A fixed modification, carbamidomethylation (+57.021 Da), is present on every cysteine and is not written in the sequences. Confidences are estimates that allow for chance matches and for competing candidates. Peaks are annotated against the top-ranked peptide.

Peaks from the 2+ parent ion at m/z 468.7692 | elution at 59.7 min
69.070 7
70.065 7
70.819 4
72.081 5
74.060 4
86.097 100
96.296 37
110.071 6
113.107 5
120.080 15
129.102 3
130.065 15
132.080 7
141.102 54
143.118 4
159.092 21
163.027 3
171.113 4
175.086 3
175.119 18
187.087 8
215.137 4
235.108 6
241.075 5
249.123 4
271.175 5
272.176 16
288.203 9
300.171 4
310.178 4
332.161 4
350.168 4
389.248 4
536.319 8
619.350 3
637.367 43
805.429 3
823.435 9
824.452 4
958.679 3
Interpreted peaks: 175.119 is y1 +R | 288.203 is y2 +L | 389.248 is y3 +T | 536.319 is y4 +F | 637.367 is y5 +T | 300.171 is b2 +IW | 271.175 is y2-NH3 | 619.350 is y5-H2O | 310.178 is y5-H2O++ | 805.429 is y6-H2O | 272.176 is a2 | 215.137 is TL internal | 249.123 is TF internal | 332.161 is TFT-H2O internal | 350.168 is TFT internal | 74.060 is immonium T | 86.097 is immonium L/I | 120.080 is immonium F | 159.092 is immonium W
Sequences that fit: {"IWTFTLR": "99%"}
Precursor mass error: +1.0 ppm; Explained intensity: 58%; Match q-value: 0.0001; Protein: Periplasmic murein peptide-binding protein MppA (mppA, P77348); Stretches of unproven order: I1-W2

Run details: Sample from Escherichia coli. The protease used was trypsin. Spectra were acquired by HCD fragmentation; the instrument was Q Exactive.